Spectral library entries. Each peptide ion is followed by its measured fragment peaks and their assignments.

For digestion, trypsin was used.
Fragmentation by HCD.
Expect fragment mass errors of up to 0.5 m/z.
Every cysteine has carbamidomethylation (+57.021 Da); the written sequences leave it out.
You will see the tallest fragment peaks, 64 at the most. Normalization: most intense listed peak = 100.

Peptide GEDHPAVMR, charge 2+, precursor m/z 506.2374
[110.10, 14] imm(H)
[129.11, 21]
[130.08, 8]
[147.12, 7]
[150.11, 5]
[159.11, 5] a2
[175.15, 16] y1
[187.17, 5] b2
[225.11, 7]
[253.08, 8]
[272.13, 4]
[283.12, 4]
[284.17, 4]
[287.22, 6]
[301.09, 3]
[346.94, 6]
[355.85, 19] y6 2+
[358.15, 3]
[393.15, 4]
[402.02, 3]
[404.37, 5]
[405.28, 3]
[408.84, 7]
[411.17, 30] a4
[412.15, 4]
[413.38, 16] y7 2+
[418.00, 8]
[421.12, 4] b4-H2O
[429.63, 3]
[433.22, 7]
[439.17, 21] b4
[440.14, 4] b4 isotope
[440.97, 5]
[442.02, 3]
[449.01, 9]
[449.80, 4]
[453.43, 4]
[457.87, 10]
[466.57, 4]
[468.81, 4]
[474.51, 4]
[476.31, 12] y4
[477.43, 4] y4 isotope
[483.94, 3]
[485.82, 4]
[488.34, 12]
[489.22, 10]
[491.82, 3]
[497.16, 27] prec-H2O 2+
[497.87, 23]
[500.54, 4]
[556.35, 4] y5-NH3
[573.26, 100] y5
[574.29, 28] y5 isotope
[710.34, 6] y6
[735.37, 6]
[736.37, 3]
[768.28, 5]
[769.35, 13]
[770.27, 4]
[825.40, 7] y7
[826.38, 4] y7 isotope
[882.36, 12]
[883.40, 7]
Confidence: 99%

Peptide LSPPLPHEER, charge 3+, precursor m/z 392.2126
[110.13, 14] imm(H)
[120.14, 23]
[125.15, 7]
[129.14, 19]
[130.17, 15]
[136.09, 11]
[147.11, 13]
[149.09, 38]
[150.15, 17]
[155.11, 11]
[157.10, 22] y1-H2O
[166.09, 7]
[167.11, 15]
[173.15, 43] a2
[175.18, 25] y1
[183.20, 44] b2-H2O
[185.13, 17]
[186.12, 7]
[195.16, 9]
[201.14, 32] b2
[211.12, 22]
[227.17, 13]
[229.21, 8]
[235.18, 9]
[240.22, 8]
[257.41, 9]
[279.09, 9]
[282.15, 11]
[285.76, 17] y4 2+
[288.19, 14]
[304.18, 17] y2
[308.23, 13]
[322.25, 18]
[325.66, 68]
[326.90, 8]
[328.40, 8]
[334.32, 81] y5 2+
[335.38, 34]
[359.51, 14]
[371.17, 10]
[374.26, 17]
[375.21, 8]
[378.75, 9]
[383.02, 8]
[401.19, 9]
[433.21, 14] y3
[439.21, 30] y7 2+
[440.06, 17]
[444.19, 9]
[462.36, 7]
[487.78, 52] y8 2+
[488.53, 29]
[552.16, 11]
[557.32, 22]
[570.26, 10] y4
[572.35, 8]
[667.31, 100] y5
[668.31, 32] y5 isotope
[669.37, 11]
[683.24, 12]
[780.40, 11] y6
[806.38, 7]
[877.46, 45] y7
[878.41, 22] y7 isotope
Confidence: 99%

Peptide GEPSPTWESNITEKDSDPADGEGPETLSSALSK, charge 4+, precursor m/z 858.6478
[127.13, 16]
[147.16, 15] y1
[155.00, 15]
[157.11, 17]
[159.12, 33] imm(W)
[185.14, 31]
[187.12, 36] b2
[199.22, 25]
[201.14, 15]
[227.11, 27]
[228.19, 16]
[234.13, 27] y2
[284.16, 54] b3
[288.17, 55]
[292.13, 91]
[329.21, 15] y3-H2O
[341.18, 15]
[347.26, 19] y3
[367.22, 16]
[368.20, 44]
[369.17, 18]
[385.19, 18]
[391.23, 73]
[418.25, 14] y4
[469.18, 51]
[470.18, 18]
[474.25, 51]
[492.23, 91]
[505.29, 32] y5
[507.93, 31]
[516.73, 60] y10 2+
[517.38, 56]
[536.39, 42]
[545.42, 30] y11 2+
[561.22, 18]
[568.29, 40]
[569.28, 15]
[592.31, 99] y6
[593.23, 30] y6 isotope
[650.33, 46]
[660.25, 100]
[661.22, 16]
[678.30, 89]
[698.22, 20]
[705.36, 43] y7
[706.33, 19] y7 isotope
[743.49, 18]
[752.45, 24]
[761.86, 21]
[788.22, 16]
[806.45, 79] y8
[807.52, 40] y8 isotope
[808.46, 14]
[836.18, 30]
[841.37, 40]
[842.32, 16]
[844.55, 73]
[845.36, 18]
[849.45, 15]
[850.54, 19]
[917.41, 15]
[928.56, 21] b17-H2O 2+
[935.49, 17] y9
[937.61, 30] b17 2+
Confidence: 99%

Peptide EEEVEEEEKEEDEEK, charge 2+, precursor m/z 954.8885
[102.14, 3] a1
[130.18, 2]
[147.10, 3] y1
[175.05, 2]
[229.11, 2]
[241.10, 5] b2-H2O
[242.16, 2]
[259.09, 4]
[260.19, 2]
[276.19, 2] y2
[288.23, 5]
[289.11, 2]
[325.20, 2]
[349.12, 2]
[356.22, 2]
[358.09, 3]
[367.20, 2]
[370.11, 4] b3-H2O
[387.40, 3]
[388.11, 8]
[405.31, 2]
[406.12, 2]
[417.27, 3]
[495.41, 2]
[520.18, 3] y4
[522.16, 2]
[552.08, 2]
[565.50, 2]
[567.88, 2]
[571.15, 3]
[598.03, 2]
[601.97, 2]
[623.26, 2]
[647.82, 2]
[649.21, 2] y5
[651.22, 2]
[685.18, 2]
[696.12, 2]
[703.26, 2]
[730.31, 7]
[753.88, 2]
[761.07, 3]
[761.89, 2]
[778.22, 5] y6
[779.41, 2] y6 isotope
[781.26, 2]
[804.54, 2]
[826.03, 6] y13 2+
[857.24, 2]
[872.28, 2]
[881.79, 2]
[888.27, 2]
[890.62, 2]
[891.41, 10]
[906.20, 2]
[907.49, 4]
[920.46, 4]
[937.51, 41]
[938.49, 100]
[939.79, 3]
[946.11, 8]
[946.82, 3]
[957.08, 3]
[1422.62, 2] y11
Confidence: 99%